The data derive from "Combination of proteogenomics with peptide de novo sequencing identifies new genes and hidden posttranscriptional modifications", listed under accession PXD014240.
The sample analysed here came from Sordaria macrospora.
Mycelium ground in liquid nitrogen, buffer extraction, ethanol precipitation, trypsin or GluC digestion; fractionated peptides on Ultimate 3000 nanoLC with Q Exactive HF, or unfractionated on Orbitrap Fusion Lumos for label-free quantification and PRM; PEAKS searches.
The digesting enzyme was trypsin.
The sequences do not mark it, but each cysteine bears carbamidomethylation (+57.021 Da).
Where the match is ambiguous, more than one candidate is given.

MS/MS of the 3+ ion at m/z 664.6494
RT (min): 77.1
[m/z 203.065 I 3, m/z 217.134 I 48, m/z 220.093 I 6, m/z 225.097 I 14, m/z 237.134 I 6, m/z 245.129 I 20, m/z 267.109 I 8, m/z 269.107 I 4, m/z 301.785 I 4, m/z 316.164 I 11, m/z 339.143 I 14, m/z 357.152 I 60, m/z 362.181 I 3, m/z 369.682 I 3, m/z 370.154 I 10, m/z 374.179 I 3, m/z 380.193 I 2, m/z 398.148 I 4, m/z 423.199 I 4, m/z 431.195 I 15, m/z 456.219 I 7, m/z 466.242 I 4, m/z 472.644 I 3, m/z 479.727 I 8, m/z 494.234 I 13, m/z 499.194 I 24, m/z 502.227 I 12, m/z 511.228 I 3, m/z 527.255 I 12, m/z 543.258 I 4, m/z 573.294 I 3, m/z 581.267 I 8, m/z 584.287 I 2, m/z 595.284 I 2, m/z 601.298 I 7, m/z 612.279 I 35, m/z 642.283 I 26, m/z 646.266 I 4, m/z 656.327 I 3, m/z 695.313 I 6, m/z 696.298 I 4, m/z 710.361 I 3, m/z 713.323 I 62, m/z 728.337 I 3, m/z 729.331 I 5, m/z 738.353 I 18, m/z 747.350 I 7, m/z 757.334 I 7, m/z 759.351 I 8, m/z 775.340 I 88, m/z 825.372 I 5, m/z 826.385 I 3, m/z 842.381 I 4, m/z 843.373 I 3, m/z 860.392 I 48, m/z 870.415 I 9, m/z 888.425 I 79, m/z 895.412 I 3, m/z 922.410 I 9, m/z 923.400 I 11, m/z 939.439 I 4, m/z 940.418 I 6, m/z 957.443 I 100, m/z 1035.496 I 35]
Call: TMHELYLFPFADAVHSN
P(correct): 99%
Mods: none
Molecular formula: C92H130N22O26S
Calculated monoisotopic mass: 1990.9247 Da
Bond coverage: 13 of 16
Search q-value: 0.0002
Organism: Sordaria macrospora
Cleavage: one end was not made by the enzyme
Order not shown by the fragments: T1-H3, S16-N17
Fragment assignments: y2-NH3 at 203.065, int(FP-CO) at 217.134, y2 at 220.093, int(HS) at 225.097, int(VH) at 237.134, int(FP) at 245.129, int(HE) at 267.109, int(MH) at 269.107, int(PFA) at 316.164, y3-H2O at 339.143, y3 at 357.152, int(HEL-H2O) at 362.181, b3 at 370.154, int(HEL) at 380.193, int(MHE) at 398.148, int(DAVH) at 423.199, int(PFAD) at 431.195, y4 at 456.219, b4 at 499.194, int(PFADA) at 502.227, y5 at 527.255, int(HELY) at 543.258, a5 at 584.287, int(PFADAV) at 601.298, b5 at 612.279, y6 at 642.283, y7-H2O at 695.313, y7-NH3 at 696.298, y7 at 713.323, a6 at 747.350, b6-H2O at 757.334, b6 at 775.340, y8-H2O at 842.381, y8-NH3 at 843.373, y8 at 860.392, b7-H2O at 870.415, b7 at 888.425, y9-H2O at 939.439, y9-NH3 at 940.418, y9 at 957.443, b8 at 1035.496